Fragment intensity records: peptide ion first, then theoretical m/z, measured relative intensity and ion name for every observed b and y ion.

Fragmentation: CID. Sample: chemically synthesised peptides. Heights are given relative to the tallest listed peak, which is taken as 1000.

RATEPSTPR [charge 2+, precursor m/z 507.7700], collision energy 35
175.119   128 y(1)
228.146   97 b(2)
272.172   116 y(2)
279.156   48 y(5)++
329.193   109 b(3)
372.188   30 b(7)++
373.219   44 y(3)
420.714   48 b(8)++
429.719   883 y(8)++
458.236   1000 b(4)
555.289   17 b(5)
557.304   902 y(5)
642.321   159 b(6)
743.368   447 b(7)
787.394   183 y(7)
840.421   81 b(8)
858.432   328 y(8)

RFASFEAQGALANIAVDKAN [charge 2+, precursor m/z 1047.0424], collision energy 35
304.177   6 b(2)
332.193   83 y(3)
375.214   23 b(3)
447.220   143 y(4)
462.246   28 b(4)
533.259   36 b(10)++
546.288   96 y(5)
550.309   3 y(11)++
589.801   58 b(11)++
609.314   83 b(5)
617.325   176 y(6)
625.320   70 b(12)++
678.367   6 y(14)++
682.341   116 b(13)++
730.409   146 y(7)
738.357   704 b(6)
738.883   704 b(14)++
742.889   14 y(15)++
774.402   90 b(15)++
809.394   231 b(7)
816.423   12 y(16)++
823.936   52 b(16)++
844.452   137 y(8)
881.450   54 b(17)++
895.458   9 y(18)++
915.489   172 y(9)
937.453   491 b(8)
945.497   75 b(18)++
981.016   1000 b(19)++
994.474   142 b(9)
1028.573   64 y(10)
1065.511   437 b(10)
1099.611   37 y(11)
1156.632   123 y(12)
1178.595   625 b(11)
1249.632   626 b(12)
1284.691   29 y(13)
1355.728   172 y(14)
1363.675   385 b(13)
1476.759   867 b(14)
1484.770   26 y(15)
1547.797   521 b(15)
1631.839   15 y(16)
1646.865   696 b(16)
1718.871   19 y(17)
1761.892   592 b(17)
1789.908   16 y(18)
1889.987   7 b(18)
1936.976   7 y(19)

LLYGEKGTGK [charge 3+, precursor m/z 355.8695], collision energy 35
147.113   1 y(1)
181.605   1 y(4)++
204.134   1 y(2)
227.175   108 b(2)
245.653   2 y(5)++
310.174   2 y(6)++
338.685   43 y(7)++
352.703   1 b(6)++
362.203   6 y(4)
390.239   5 b(3)
420.217   1000 y(8)++
431.737   1 b(8)++
447.260   1 b(4)
460.248   5 b(9)++
476.759   166 y(9)++
490.298   3 y(5)
576.303   1 b(5)
619.341   2 y(6)
676.362   5 y(7)
704.398   1 b(6)
839.426   1 y(8)

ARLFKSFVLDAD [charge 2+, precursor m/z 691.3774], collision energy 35
205.082   21 y(2)
228.146   34 b(2)
320.109   22 y(3)
341.230   22 b(3)
352.216   6 b(6)++
425.750   16 b(7)++
433.193   59 y(4)
475.285   60 b(8)++
488.298   234 b(4)
521.266   11 y(9)++
531.827   322 b(9)++
532.261   322 y(5)
577.808   8 y(10)++
589.340   1000 b(10)++
616.393   333 b(5)
624.859   240 b(11)++
679.330   20 y(6)
703.425   31 b(6)
766.362   14 y(7)
850.493   115 b(7)
894.457   34 y(8)
949.562   339 b(8)
1041.525   6 y(9)
1062.646   117 b(9)
1154.609   15 y(10)
1177.673   14 b(10)